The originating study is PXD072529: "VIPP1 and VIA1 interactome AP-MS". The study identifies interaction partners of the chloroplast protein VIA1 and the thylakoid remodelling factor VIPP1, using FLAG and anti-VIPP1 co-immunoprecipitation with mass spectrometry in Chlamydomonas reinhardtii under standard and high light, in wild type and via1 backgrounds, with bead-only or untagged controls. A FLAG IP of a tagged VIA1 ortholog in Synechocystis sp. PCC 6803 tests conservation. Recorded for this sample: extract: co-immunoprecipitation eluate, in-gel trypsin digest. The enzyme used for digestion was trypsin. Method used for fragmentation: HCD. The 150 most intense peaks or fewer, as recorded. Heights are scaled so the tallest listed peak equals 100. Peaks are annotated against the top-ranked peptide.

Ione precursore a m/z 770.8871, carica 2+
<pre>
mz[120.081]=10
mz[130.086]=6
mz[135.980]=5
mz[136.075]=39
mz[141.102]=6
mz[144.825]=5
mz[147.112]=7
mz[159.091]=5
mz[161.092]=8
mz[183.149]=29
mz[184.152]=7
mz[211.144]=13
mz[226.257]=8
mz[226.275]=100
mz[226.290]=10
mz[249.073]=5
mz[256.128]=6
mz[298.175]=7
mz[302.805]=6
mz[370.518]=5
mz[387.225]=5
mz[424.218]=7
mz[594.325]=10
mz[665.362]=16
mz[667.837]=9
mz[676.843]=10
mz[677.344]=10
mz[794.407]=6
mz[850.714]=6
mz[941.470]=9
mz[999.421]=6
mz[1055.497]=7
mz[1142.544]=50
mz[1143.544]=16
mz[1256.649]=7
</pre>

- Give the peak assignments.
  y1 +K (147.112), y3 +NY (424.218), y5 +GL (594.325), y6 +A (665.362), y7 +E (794.407), y8 +F (941.470), y10 +SN (1142.544), y12^2 +PL (676.843), y1-NH3 (130.086), y12-H2O^2 (667.837), a2 (161.092), PL-CO internal (183.149), PL internal (211.144), PLS internal (298.175), immonium F (120.081), immonium Y (136.075), PL-CO internal iso1 (184.152), y12^2 iso1 (677.344), y10 iso1 (1143.544)

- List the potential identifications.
  STPLSNFEAGLNYK
Probability correct: 99%
Not ruled out: none in contention

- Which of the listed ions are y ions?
  y1, y3, y5, y6, y7, y8, y10 and y12.